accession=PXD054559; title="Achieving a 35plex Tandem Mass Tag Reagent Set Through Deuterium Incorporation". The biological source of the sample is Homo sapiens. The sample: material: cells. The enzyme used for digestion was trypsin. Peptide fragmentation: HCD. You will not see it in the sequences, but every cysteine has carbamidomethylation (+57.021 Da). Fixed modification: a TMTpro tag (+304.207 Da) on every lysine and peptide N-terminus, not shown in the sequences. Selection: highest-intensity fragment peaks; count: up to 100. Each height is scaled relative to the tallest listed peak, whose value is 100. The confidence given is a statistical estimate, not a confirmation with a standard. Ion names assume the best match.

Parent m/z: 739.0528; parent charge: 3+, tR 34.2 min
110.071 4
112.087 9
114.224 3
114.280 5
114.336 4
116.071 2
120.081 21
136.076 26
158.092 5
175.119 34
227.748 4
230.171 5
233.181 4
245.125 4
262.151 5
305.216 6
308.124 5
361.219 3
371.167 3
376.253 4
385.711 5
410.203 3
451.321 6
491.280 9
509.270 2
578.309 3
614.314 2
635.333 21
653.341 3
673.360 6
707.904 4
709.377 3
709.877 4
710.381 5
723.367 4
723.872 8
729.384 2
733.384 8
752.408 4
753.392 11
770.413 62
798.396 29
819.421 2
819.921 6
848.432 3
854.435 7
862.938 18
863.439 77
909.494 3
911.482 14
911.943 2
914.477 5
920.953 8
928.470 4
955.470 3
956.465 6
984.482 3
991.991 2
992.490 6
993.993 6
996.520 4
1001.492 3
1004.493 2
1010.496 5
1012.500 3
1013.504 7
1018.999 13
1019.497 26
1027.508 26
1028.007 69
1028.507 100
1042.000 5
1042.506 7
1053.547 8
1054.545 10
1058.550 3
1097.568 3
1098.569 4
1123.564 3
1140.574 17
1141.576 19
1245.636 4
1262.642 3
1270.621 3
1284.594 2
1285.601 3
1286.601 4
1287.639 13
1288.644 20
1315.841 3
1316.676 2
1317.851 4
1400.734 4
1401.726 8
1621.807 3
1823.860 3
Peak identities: 175.119 (y1 +R), 262.151 (y2 +S), 361.219 (y3 +V), 673.360 (y6 +PSQ), 770.413 (y7 +P), 385.711 (y7(2+)), 709.377 (y13(2+)), 819.421 (y15(2+) +GY), 862.938 (y16(2+) +S), 376.253 (b1 +A), 491.280 (b2 +D), 578.309 (b3 +S), 635.333 (b4 +G), 798.396 (b5 +Y), 911.482 (b6 +L), 1058.550 (b7 +F), 723.367 (b11(2+)), 158.092 (y1-NH3), 245.125 (y2-NH3), 752.408 (y7-H2O), 753.392 (y7-NH3), 909.494 (y8-NH3), 996.520 (y9-NH3), 1053.547 (y10-NH3), 1140.574 (y11-NH3), 1287.639 (y12-NH3), 1400.734 (y13-NH3), 854.435 (y16-NH3(2+)), 911.943 (y17-NH3(2+)), 1621.807 (b13-H2O), 1012.500 (b17-NH3(2+)), 733.384 (precursor-NH3(3+)), 308.124 (internal SGY), 410.203 (internal PPSQ), 509.270 (internal PPSQV), 112.087 (immonium R-NH3), 120.081 (immonium F), 136.076 (immonium Y), 305.216 (cleaved tag), 709.877 (y13(2+) isotope), 710.381 (y13(2+) 2nd isotope), 1054.545 (y10-NH3 isotope), 1141.576 (y11-NH3 isotope), 1288.644 (y12-NH3 isotope)
Assignment: ADSGYLFSGSRPPSQVSR, 99%
Mods: only the fixed ones
Molecular formula: C90[13C]7H152N26[15N]2O31
Monoisotopic mass: 2214.1354 Da
Matched intensity: 47%
Cleavages seen: 12 of 17
Protein: Transmembrane protein 201 (TMEM201, Q5SNT2)
Position in protein: 464-481
Protein's organism: Homo sapiens
Stretches of unproven order: S8-R11, P13-Q15